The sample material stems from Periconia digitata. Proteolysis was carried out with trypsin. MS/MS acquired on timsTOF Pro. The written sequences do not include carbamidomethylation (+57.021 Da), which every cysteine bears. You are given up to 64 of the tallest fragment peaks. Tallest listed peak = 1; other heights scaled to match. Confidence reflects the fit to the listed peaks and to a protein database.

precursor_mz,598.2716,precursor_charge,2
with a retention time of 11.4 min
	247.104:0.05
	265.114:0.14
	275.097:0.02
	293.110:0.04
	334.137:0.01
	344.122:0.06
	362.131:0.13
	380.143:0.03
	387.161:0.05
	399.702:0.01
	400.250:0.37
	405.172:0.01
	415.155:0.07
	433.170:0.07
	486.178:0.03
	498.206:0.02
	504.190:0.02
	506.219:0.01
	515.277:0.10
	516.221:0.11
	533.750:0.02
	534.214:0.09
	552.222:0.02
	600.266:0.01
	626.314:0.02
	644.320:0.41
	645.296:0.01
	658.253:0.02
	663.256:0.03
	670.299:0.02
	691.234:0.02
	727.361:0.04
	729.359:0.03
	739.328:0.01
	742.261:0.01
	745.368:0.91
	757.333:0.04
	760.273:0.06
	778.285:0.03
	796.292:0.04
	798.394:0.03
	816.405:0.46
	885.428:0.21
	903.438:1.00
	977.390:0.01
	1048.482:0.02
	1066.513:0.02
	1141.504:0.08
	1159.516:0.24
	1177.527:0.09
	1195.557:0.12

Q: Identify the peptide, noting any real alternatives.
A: EYSATEDPGVK [0.99]

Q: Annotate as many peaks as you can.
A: 265.114 (a2), 275.097 (b2-H2O), 293.110 (b2), 362.131 (b3-H2O), 380.143 (b3), 399.702 (y8-H2O^2), 400.250 (y4), 433.170 (b4-H2O), 515.277 (y5), 533.750 (y10^2), 534.214 (b5-H2O), 552.222 (b5), 626.314 (y6-H2O), 644.320 (y6), 663.256 (b6-H2O), 727.361 (y7-H2O), 745.368 (y7), 778.285 (b7-H2O), 796.292 (b7), 798.394 (y8-H2O), 816.405 (y8), 885.428 (y9-H2O), 903.438 (y9), 1048.482 (y10-H2O), 1066.513 (y10)